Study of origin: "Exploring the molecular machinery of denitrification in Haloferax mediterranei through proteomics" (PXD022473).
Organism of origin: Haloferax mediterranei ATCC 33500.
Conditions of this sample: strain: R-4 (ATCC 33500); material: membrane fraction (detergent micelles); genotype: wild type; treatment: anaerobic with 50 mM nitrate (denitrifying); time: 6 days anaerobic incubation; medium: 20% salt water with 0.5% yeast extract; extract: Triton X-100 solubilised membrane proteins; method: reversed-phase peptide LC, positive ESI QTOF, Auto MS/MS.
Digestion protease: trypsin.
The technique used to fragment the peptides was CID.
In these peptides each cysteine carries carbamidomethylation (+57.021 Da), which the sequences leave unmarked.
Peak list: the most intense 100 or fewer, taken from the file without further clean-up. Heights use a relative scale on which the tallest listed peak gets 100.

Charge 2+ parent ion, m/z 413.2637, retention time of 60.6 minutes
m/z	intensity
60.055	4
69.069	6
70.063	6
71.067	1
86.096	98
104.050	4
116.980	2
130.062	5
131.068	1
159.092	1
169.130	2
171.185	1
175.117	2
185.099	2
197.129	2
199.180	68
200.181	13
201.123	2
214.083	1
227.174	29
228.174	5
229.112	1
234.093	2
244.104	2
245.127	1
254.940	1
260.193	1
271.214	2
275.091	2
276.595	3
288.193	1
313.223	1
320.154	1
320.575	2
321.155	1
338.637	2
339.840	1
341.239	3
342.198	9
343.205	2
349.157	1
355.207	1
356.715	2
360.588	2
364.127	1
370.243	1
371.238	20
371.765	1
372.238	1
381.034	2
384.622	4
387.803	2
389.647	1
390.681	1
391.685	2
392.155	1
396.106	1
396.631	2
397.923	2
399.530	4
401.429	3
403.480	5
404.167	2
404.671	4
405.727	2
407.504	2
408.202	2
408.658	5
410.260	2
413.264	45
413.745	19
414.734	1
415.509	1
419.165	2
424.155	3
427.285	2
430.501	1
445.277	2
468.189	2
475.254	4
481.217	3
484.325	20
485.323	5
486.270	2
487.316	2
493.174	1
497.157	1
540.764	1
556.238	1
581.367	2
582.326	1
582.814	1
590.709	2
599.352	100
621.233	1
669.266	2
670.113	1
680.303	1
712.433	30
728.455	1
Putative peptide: ILDLPVR, 90%
Modifications: none | Calculated monoisotopic mass: 824.5120 Da | Explained intensity: 64% | Bond coverage: 5 of 6 | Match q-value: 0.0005 | Residues whose order the peaks leave open: P5-V6
Ion assignments:
- 70.063: imm P
- 71.067: imm P 13C
- 86.096: imm L/I
- 175.117: y1
- 197.129: int PV
- 199.180: a2
- 200.181: a2 13C
- 227.174: b2
- 342.198: b3
- 343.205: b3 13C
- 356.715: y6^2
- 371.238: y3
- 372.238: y3 13C
- 484.325: y4
- 582.326: y5-NH3
- 599.352: y5
- 712.433: y6